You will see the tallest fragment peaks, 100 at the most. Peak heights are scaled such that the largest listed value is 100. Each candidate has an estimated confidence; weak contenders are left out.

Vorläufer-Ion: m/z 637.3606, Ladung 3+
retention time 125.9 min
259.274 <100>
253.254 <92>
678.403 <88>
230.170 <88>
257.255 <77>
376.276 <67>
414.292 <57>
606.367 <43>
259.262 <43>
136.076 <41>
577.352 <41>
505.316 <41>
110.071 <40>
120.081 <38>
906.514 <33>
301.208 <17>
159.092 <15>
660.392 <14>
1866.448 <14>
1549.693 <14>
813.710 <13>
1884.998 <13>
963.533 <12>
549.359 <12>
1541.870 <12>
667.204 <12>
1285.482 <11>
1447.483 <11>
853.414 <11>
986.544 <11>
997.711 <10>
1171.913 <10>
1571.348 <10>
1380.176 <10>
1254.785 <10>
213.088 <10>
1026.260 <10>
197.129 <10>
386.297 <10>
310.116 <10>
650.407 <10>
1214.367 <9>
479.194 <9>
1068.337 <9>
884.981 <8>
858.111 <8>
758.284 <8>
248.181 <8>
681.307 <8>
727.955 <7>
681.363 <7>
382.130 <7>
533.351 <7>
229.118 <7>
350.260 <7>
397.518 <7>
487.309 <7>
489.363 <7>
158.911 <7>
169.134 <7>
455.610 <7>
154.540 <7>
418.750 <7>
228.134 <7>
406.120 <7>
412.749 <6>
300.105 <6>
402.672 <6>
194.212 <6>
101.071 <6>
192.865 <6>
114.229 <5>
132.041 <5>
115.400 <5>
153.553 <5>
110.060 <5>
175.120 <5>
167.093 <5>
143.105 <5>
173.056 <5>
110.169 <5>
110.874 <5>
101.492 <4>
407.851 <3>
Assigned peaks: {"y1": 376.276, "y2": 505.316, "y3": 606.367, "b1": 301.208, "b2": 414.292, "b3": 577.352, "b4": 678.403, "b6": 906.514, "b7": 963.533, "y2-H2O": 487.309, "y7-H2O": 986.544, "b4-H2O": 660.392, "a2": 386.297, "a3": 549.359, "a4": 650.407, "imm. Y": 136.076, "cleaved tag": 230.170}
Proposed sequence: (+229.16)-ALYTLDGNNLTEK(+229.16) 0.99
PTMs: a TMT 6/10/11-plex tag on the N-terminus and a TMT 6/10/11-plex tag on K13; Precursor mass error: +2.0 ppm; Share of listed intensity explained: 40%; Backbone bonds with an ion: 9 of 12; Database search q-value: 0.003; Source protein: Uncharacterized protein (MGAL_10B036217, A0A8B6EYQ6); Organism: Mytilus galloprovincialis; Measured neutral mass: 1909.060 Da; Stretches of unproven order: L5-D6, N8-L10

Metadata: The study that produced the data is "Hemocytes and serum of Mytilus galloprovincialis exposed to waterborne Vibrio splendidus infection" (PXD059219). The sample is from Mytilus galloprovincialis. Recorded for this sample: run type: fraction series; material: hemocytes; tmt mix: 5 control and 5 Vibrio splendidus infected pools; fraction: high pH fraction 5. The sample was digested using trypsin. Note that the instrument was LTQ Orbitrap Elite.